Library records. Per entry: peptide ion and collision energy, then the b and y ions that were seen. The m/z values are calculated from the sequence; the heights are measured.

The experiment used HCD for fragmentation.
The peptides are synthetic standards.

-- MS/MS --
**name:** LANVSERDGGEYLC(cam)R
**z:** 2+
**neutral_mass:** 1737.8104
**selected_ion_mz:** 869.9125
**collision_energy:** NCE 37
peak_mz;INTENSITY (%);Annotation
175.119;62;y1+
185.128;32;b2+
299.171;69;b3+
335.150;12;y2+
398.240;11;b4+
448.234;10;y3+
485.272;2;b5+
563.259;34;y9++
564.768;2;b11++
611.297;40;y4+
627.780;4;y10++
671.296;4;y11++
720.830;8;y12++
770.416;9;b7+
777.852;8;y13++
797.361;9;y6+
854.383;100;y7+
885.442;51;b8+
942.464;3;b9+
969.409;37;y8+
999.485;4;b10+
1128.528;45;b11+
1291.591;22;b12+
1404.675;11;b13+
1564.706;2;b14+

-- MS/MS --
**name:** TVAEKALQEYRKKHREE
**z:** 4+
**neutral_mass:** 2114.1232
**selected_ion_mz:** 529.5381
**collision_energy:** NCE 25
peak_mz;INTENSITY (%);Annotation
148.060;9;y1+
201.123;10;b2+
272.160;1;b3+
276.156;1;y6+++
285.635;1;y4++
382.544;1;y8+++
401.203;1;b4+
468.244;1;y10+++
515.963;1;b13+++
529.618;22;y12+++
570.263;1;y4+
572.316;3;y13+++
573.312;1;y8++
615.331;3;y14+++
637.834;1;y9++
639.010;100;y15+++
672.032;5;y16+++
701.863;2;y10++
758.405;1;y11++
793.924;1;y12++
857.971;1;y13++

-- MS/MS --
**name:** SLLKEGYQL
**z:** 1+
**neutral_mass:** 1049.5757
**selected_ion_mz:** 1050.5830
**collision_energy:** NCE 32
peak_mz;INTENSITY (%);Annotation
201.123;76;b2+
314.207;41;b3+
442.302;21;b4+
571.345;100;b5+
609.288;17;y5+
628.366;48;b6+
737.383;82;y6+
791.430;58;b7+
850.467;37;y7+
919.488;27;b8+

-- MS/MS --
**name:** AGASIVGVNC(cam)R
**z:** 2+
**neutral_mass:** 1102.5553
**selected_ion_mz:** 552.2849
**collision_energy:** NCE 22
peak_mz;INTENSITY (%);Annotation
129.066;3;b2+
175.119;5;y1+
200.103;6;b3+
287.135;11;b4+
335.150;3;y2+
352.679;3;y6++
400.219;24;b5+
409.221;1;y7++
449.193;18;y3+
452.737;3;y8++
488.256;6;y9++
499.287;17;b6+
516.766;2;y10++
548.261;15;y4+
556.309;4;b7+
605.282;100;y5+
655.377;4;b8+
704.351;91;y6+
817.435;16;y7+
904.467;10;y8+

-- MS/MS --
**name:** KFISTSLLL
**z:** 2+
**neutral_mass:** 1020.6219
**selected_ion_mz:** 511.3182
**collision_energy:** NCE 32
peak_mz;INTENSITY (%);Annotation
132.102;57;y1+
245.186;34;y2+
276.171;2;b2+
389.255;12;b3+
476.287;6;b4+
577.334;7;b5+
664.366;46;b6+
777.451;100;b7+
890.535;25;b8+

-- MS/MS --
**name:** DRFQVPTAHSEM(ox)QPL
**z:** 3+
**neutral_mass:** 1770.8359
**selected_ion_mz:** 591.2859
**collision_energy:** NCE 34
peak_mz;INTENSITY (%);Annotation
132.102;71;y1+
229.155;100;y2+
272.135;3;b2+
274.135;4;b4++
323.669;3;b5++
419.204;4;b3+
526.767;12;b9++
547.262;32;b4+
570.283;14;b10++
634.805;30;b11++
646.331;34;b5+
708.322;39;b12++
772.352;15;b13++
844.431;4;b7+
915.468;16;b8+
1052.527;8;b9+

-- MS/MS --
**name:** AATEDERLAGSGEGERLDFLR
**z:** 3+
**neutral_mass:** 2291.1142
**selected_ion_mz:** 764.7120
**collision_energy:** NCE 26
peak_mz;INTENSITY (%);Annotation
143.081;9;b2+
175.119;42;y1+
244.129;6;b3+
410.245;24;y6++
435.271;93;y3+
474.767;3;y7++
503.277;67;y8++
550.298;6;y4+
596.309;7;y10++
644.294;2;b13++
663.382;6;y5+
668.336;10;y12++
703.855;11;y13++
737.326;3;b15++
760.397;27;y14++
773.342;5;b7+
815.377;13;b16++
838.447;6;y15++
886.427;3;b8+
929.432;100;b18++
1002.966;9;b19++
1059.509;44;b20++
1287.581;16;b13+
1473.645;4;b15+

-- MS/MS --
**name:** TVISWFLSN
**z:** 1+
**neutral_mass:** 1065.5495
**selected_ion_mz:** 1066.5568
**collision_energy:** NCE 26
peak_mz;INTENSITY (%);Annotation
201.123;100;b2+
220.093;34;y2+
333.177;48;y3+
401.239;92;b4+
480.245;82;y4+
734.387;87;b6+

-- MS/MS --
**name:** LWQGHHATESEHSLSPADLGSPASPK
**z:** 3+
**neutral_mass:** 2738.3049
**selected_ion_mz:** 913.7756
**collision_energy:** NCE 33
peak_mz;INTENSITY (%);Annotation
147.113;15;y1+
244.166;86;y2+
300.171;25;b2+
331.198;28;y3+
428.229;6;b3+
485.251;4;b4+
499.287;67;y5+
520.275;12;y11++
530.752;4;b9++
586.320;12;y6+
622.310;19;b5+
638.789;8;b11++
643.341;24;y7+
707.318;40;b12++
732.378;10;y15++
750.834;52;b13++
756.425;29;y8+
759.369;21;b6+
807.376;16;b14++
830.406;14;b7+
850.892;33;b15++
871.452;22;y9+
931.453;8;b8+
942.489;6;y10+
992.451;26;b18++
1039.542;100;y11+
1048.993;6;b19++
1059.509;7;y21++
1060.496;16;b9+
1126.574;50;y12+
1147.528;7;b10+
1239.658;20;y13+
1276.571;34;b11+
1326.690;21;y14+

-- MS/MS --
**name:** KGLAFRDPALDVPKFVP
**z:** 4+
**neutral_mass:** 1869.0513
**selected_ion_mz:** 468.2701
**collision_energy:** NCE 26
peak_mz;INTENSITY (%);Annotation
116.071;92;y1+
186.124;1;b2+
215.139;2;y2+
294.181;11;y5++
299.208;1;b3+
343.715;1;y6++
370.245;1;b4+
394.724;6;b7++
443.251;3;b8++
478.769;30;b9++
490.302;1;y4+
503.624;2;b14+++
535.311;13;b10++
552.647;22;b15+++
585.670;38;b16+++
587.355;24;y5+
592.825;100;b11++
642.359;35;b12++
690.885;5;b13++
754.933;17;b14++
788.441;4;b7+
801.451;2;y7+
828.467;3;b15++
1184.642;2;b11+
1283.711;6;b12+

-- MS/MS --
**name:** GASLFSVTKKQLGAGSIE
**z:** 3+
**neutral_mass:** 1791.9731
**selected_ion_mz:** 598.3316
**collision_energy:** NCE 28
peak_mz;INTENSITY (%);Annotation
129.066;12;b2+
148.060;100;y1+
216.098;19;b3+
261.145;12;y2+
329.182;12;b4+
405.198;1;y4+
476.250;6;b5+
533.257;2;y6+
563.282;2;b6+
566.322;1;y11++
574.327;1;b11++
615.856;2;y12++
630.869;2;b12++
646.341;2;y7+
659.372;17;y13++
659.380;17;b13++
662.351;2;b7+
694.898;2;b14++
723.409;3;b15++
732.906;31;y14++
763.398;1;b8+
766.925;17;b16++
774.399;1;y8+
789.448;8;y15++
823.467;7;b17++
832.965;29;y16++
891.493;1;b9+
902.494;1;y9+
1019.588;1;b10+
1030.589;1;y10+
1131.637;1;y11+
1147.647;1;b11+
1260.731;1;b12+
1317.737;5;y13+
1317.753;5;b13+

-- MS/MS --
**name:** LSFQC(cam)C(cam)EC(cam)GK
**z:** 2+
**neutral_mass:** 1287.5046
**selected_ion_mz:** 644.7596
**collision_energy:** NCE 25
peak_mz;INTENSITY (%);Annotation
147.113;8;y1+
201.123;26;b2+
204.134;15;y2+
348.192;4;b3+
364.165;19;y3+
471.167;20;y7++
476.250;12;b4+
493.208;8;y4+
544.702;100;y8++
588.218;25;y9++
653.238;33;y5+
813.269;88;y6+
941.327;40;y7+
1085.385;4;b8+
1088.396;32;y8+
1175.428;20;y9+

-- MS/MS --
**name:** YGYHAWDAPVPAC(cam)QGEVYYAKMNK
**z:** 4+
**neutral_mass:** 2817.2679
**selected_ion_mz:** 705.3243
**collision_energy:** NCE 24
peak_mz;INTENSITY (%);Annotation
147.113;2;y1+
261.156;2;y2+
392.196;2;y3+
447.182;2;b7++
459.231;1;y7++
482.701;8;b8++
520.291;2;y4+
521.214;1;b4+
531.227;31;b9++
553.594;54;y14+++
580.762;6;b10++
591.328;2;y5+
592.251;1;b5+
601.797;1;y10++
618.967;3;y16+++
642.646;1;y17+++
665.827;2;y11++
745.842;7;y12++
754.392;3;y6+
778.331;2;b6+
781.361;5;y13++
812.381;2;y21+++
829.887;100;y14++
879.421;5;y15++
893.358;3;b7+
917.455;2;y7+
927.948;5;y16++
964.395;27;b8+
1016.523;1;y8+
1160.516;12;b10+
1202.587;1;y10+